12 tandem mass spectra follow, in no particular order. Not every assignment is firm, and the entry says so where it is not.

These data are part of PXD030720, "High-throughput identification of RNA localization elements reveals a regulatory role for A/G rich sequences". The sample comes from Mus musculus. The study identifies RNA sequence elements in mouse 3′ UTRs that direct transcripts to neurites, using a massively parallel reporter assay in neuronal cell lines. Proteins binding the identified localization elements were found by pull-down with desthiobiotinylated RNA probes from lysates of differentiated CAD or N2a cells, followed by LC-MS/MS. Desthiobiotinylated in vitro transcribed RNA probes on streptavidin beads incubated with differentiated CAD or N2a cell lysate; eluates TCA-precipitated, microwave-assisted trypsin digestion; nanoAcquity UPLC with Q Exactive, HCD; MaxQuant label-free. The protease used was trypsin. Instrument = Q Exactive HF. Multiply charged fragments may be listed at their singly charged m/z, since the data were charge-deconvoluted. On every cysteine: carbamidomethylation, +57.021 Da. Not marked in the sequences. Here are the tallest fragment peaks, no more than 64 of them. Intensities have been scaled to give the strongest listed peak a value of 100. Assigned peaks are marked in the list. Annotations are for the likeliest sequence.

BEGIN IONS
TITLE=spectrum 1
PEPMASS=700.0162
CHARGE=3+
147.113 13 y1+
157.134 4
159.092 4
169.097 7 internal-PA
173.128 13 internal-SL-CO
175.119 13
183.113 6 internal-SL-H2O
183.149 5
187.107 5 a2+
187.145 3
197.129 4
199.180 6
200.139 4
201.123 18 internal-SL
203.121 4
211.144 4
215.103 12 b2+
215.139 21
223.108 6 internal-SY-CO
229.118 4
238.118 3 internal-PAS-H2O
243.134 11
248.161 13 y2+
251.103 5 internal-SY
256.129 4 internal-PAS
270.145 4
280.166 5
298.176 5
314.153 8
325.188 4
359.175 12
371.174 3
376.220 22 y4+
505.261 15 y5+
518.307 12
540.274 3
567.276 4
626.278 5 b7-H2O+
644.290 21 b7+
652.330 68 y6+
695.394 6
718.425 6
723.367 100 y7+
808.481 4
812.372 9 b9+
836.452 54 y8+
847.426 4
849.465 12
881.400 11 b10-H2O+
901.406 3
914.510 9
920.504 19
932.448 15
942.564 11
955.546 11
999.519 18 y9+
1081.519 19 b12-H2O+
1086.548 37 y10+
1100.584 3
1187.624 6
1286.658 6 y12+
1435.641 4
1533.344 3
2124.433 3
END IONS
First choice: VDVGGSEPASLSYLAFEGATK
Estimated confidence: confident
Mass error: +0.1 ppm
Residues the ladder does not order: V1-D2, V3-E7, P8-A9, S10-L11, G18-A19

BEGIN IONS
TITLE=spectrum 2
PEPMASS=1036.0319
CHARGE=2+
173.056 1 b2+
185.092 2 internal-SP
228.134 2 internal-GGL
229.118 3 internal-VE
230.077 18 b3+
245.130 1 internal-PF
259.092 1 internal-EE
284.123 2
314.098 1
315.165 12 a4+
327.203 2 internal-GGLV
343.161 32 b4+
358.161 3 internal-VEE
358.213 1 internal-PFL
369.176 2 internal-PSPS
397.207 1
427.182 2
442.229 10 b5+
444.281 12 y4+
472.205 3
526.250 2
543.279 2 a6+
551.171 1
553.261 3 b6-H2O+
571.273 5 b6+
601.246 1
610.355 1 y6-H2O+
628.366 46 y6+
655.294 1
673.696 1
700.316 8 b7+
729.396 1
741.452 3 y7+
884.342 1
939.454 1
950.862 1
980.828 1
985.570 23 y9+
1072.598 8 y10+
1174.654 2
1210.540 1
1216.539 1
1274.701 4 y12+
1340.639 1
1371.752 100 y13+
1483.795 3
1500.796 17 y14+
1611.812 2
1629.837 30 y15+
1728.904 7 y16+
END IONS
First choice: DGGLVEEPTTSPFLPSPSLK
Estimated confidence: confident
Mass error: -1.4 ppm
Residues the ladder does not order: D1-G2, P12-F13, P15-S16, P17-K20

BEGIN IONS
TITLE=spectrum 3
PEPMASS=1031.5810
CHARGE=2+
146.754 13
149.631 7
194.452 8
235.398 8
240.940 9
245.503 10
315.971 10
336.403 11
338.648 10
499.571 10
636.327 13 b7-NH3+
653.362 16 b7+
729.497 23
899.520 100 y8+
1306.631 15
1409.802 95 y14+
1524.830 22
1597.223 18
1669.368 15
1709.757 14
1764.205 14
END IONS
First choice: APVSLANPAGTALPSVDLLQK
Estimated confidence: tentative

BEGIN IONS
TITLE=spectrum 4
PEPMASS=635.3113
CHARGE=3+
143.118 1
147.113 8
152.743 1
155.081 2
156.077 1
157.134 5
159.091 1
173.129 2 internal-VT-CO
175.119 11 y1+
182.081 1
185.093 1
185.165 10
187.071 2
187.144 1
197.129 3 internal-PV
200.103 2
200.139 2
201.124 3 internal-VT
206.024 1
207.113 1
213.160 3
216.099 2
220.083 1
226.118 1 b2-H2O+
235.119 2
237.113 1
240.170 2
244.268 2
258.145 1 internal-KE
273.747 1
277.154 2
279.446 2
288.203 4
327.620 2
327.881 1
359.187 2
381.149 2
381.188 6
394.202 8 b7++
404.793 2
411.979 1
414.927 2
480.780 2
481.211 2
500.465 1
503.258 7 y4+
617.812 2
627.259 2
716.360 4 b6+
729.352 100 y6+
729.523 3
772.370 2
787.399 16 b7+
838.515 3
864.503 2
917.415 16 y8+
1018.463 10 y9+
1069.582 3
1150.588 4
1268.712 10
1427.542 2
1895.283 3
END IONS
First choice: DKEPVFAVTGMPENVDR
Estimated confidence: fairly confident
Mass error: -1.3 ppm
Residues the ladder does not order: D1-F6, G10-M11, P12-E13, N14-D16

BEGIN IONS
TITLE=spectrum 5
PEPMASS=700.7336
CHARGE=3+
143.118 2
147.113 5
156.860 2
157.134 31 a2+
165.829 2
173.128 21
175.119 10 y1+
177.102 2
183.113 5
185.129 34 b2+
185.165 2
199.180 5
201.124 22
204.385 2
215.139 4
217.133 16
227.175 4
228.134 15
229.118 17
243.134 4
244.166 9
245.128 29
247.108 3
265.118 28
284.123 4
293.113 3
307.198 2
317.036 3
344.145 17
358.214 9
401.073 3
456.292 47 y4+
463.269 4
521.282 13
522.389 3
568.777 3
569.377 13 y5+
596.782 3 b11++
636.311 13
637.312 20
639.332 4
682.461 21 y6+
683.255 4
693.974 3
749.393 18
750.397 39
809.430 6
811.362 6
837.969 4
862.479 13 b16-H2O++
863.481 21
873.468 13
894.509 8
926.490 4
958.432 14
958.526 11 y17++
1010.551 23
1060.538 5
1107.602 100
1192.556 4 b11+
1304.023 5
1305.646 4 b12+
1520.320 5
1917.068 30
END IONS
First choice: ALELEQAQHGDLLLLPALR
Estimated confidence: fairly confident
Mass error: +2.4 ppm
Residues the ladder does not order: A1-L2, E3-D11, P16-L18

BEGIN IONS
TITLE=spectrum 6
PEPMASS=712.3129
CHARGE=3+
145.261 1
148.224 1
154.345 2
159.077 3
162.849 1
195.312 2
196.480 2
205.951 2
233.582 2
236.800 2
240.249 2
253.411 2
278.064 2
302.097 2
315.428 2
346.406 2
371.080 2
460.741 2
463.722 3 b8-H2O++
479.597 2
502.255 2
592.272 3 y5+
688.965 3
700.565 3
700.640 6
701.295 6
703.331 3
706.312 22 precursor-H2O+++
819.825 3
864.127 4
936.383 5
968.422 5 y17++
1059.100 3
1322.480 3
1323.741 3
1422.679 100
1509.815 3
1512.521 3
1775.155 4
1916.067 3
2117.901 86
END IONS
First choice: QASDKEERPSQGDDSENSR
Estimated confidence: tentative

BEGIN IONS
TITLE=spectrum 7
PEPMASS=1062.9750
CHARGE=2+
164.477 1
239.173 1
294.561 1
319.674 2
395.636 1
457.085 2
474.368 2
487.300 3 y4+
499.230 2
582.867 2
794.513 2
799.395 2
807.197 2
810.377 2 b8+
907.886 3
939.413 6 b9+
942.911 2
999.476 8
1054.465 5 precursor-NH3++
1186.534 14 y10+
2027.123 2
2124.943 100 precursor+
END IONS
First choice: LQASSEGHEPQEDDDLAQR
Estimated confidence: tentative

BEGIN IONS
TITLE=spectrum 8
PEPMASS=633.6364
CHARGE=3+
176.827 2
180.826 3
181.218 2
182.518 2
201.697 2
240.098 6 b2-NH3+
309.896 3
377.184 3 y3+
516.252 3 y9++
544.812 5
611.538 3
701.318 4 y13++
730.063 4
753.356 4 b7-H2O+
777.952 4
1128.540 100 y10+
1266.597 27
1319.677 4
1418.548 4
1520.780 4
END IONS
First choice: QQLQTGDPPKNNSNSDR
Estimated confidence: fairly confident
Mass error: -0.2 ppm
Residues the ladder does not order: Q1-Q4, T5-D7, P9-N14, S15-R17

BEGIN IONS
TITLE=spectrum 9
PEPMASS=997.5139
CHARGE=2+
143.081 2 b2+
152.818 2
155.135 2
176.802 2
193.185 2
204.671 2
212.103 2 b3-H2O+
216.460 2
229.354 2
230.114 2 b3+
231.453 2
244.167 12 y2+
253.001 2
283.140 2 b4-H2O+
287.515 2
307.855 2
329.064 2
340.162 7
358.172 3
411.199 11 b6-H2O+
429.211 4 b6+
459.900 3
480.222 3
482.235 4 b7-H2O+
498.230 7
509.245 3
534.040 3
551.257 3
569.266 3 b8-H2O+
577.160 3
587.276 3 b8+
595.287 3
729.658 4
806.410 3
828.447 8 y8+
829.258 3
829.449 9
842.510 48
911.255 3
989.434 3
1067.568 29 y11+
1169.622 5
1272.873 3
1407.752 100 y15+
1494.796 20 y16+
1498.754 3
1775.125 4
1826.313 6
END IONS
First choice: AASAAGASPAATPAAPESGTIPK
Estimated confidence: fairly confident
Next best: AASAGAASPAATPAAPESGTIPK - doubtful
These differ by one swap of neighbours.
Mass error: +0.8 ppm
Residues the ladder does not order: A4-G6, P9-T12, P13-A15, P16-I21, P22-K23

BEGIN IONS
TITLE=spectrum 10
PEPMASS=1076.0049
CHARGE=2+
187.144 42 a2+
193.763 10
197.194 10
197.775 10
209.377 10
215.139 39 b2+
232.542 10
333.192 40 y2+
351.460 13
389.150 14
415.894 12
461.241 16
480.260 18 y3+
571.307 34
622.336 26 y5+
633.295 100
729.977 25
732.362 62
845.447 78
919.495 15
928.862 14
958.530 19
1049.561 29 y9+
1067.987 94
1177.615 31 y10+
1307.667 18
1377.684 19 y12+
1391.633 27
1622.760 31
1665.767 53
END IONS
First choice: TLADEDEAEQGAWLAAFWK
Estimated confidence: fairly confident
Mass error: -0.2 ppm
Residues the ladder does not order: T1-L2, A3-E7, A8-E9, G11-L14, W18-K19

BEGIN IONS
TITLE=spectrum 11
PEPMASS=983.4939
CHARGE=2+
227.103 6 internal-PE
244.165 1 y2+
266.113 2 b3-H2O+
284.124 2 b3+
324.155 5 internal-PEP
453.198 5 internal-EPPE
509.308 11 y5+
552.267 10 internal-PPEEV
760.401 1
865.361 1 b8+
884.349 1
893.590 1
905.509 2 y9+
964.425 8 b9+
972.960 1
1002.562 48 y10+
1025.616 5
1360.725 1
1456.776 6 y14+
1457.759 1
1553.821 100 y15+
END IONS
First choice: EGPEPPEEVPPPTTPPAPK
Estimated confidence: fairly confident
Mass error: +0.1 ppm
Residues the ladder does not order: E1-P3, P6-E8, P11-T14, P15-A17, P18-K19

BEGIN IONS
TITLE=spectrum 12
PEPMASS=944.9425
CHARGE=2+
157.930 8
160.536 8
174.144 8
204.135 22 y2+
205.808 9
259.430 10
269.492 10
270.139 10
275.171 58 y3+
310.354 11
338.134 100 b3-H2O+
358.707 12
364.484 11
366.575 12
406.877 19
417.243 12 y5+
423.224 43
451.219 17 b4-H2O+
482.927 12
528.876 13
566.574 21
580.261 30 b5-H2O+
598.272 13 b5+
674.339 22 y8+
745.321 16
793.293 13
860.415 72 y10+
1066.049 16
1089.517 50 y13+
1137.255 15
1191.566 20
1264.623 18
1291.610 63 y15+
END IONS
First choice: EPELETTGTAGEGEAAAAGK
Estimated confidence: fairly confident
Mass error: +0.4 ppm
Residues the ladder does not order: E1-E5, G8-A10, G11-E12, G13-A15, G19-K20